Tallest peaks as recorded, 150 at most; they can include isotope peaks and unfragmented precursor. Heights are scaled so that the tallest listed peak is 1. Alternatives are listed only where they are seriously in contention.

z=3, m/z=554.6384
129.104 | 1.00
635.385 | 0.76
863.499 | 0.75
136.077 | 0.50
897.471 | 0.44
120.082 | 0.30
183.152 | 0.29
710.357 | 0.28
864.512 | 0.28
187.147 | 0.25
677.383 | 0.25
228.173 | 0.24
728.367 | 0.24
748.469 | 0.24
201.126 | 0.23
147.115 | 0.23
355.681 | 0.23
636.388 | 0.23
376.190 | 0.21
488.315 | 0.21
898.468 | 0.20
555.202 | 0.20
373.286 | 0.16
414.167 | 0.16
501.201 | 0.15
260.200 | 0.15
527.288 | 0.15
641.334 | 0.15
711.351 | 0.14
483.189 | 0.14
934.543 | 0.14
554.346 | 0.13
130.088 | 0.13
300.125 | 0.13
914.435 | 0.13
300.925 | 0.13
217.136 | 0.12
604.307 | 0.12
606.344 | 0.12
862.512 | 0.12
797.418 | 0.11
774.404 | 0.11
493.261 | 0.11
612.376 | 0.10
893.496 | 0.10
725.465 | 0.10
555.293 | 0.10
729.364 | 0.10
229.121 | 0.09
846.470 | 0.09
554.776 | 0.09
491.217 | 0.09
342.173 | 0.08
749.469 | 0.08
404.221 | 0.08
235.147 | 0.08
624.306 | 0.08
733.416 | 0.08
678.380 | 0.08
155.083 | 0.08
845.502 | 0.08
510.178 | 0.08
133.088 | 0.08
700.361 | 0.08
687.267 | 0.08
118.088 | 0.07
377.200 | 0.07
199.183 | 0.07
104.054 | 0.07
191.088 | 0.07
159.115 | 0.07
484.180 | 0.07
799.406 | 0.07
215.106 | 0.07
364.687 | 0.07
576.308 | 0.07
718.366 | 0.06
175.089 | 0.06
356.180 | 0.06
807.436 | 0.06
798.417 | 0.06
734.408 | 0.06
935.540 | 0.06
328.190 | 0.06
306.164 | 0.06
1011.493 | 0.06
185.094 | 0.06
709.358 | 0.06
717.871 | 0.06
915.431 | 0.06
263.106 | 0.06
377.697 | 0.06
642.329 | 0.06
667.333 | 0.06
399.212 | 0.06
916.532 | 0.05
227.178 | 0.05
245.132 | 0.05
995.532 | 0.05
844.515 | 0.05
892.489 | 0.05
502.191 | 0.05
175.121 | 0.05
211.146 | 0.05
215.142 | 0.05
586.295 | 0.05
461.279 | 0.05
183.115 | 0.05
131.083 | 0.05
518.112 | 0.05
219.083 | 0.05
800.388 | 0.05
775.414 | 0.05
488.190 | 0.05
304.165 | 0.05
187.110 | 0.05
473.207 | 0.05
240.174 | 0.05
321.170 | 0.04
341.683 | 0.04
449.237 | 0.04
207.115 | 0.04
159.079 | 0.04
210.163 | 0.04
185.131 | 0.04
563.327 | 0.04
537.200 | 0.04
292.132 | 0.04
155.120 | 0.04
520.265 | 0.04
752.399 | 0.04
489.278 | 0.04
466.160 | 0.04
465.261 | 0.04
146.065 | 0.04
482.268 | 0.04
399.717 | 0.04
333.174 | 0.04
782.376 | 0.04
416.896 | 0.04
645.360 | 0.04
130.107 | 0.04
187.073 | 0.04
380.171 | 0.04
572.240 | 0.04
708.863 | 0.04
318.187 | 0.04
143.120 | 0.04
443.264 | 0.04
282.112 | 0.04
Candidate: KVPSDNSAN[Deamidated]LFDLIK
Confidence: 99%
Alternatives: none
Molecular formula: C74H120N18O25; Monoisotopic mass: 1660.8672 Da; Precursor neutral mass: 1660.893 Da; Stretches of unproven order: K1-V2, P3-D5
What each peak is:
  120.082 immonium F
  129.104 y1-H2O
  130.088 y1-NH3
  130.107 y1-H2O+i
  147.115 y1
  187.147 y3(2+)
  210.163 b2-H2O
  211.146 b2-NH3
  228.173 b2
  260.200 y2
  282.112 int PSD-H2O
  300.125 int PSD
  321.170 b6(2+)
  355.681 b7-H2O(2+)
  356.180 b7-H2O(2+)+i
  364.687 b7(2+)
  373.286 y3
  376.190 int N[Deamidated]LF
  414.167 int PSDN
  488.315 y4
  489.278 int LFDL
  491.217 int N[Deamidated]LFD
  501.201 int PSDNS
  527.288 b5
  572.240 int PSDNSA
  624.306 b6-NH3
  635.385 y5
  636.388 y5+i
  641.334 b6
  708.863 y13-H2O(2+)
  709.358 y13-NH3(2+)
  710.357 b7-H2O
  717.871 y13(2+)
  718.366 y13(2+)+i
  728.367 b7
  729.364 b7+i
  748.469 y6
  749.469 y6+i
  782.376 b8-NH3
  799.406 b8
  846.470 y7-NH3
  863.499 y7
  914.435 b9
  915.431 b9+i
  916.532 y8-H2O
  934.543 y8
  935.540 y8+i

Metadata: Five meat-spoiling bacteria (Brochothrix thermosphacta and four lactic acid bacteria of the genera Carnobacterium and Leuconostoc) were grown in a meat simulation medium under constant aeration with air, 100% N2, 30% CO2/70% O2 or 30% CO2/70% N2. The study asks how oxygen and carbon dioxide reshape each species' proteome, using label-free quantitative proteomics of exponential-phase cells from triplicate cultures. Sample conditions: material: bacterial cells; medium: meat simulation medium; time: exponential growth phase. The peptides come from proteins digested with trypsin. Fragmentation by HCD; spectra measured on Q Exactive HF-X.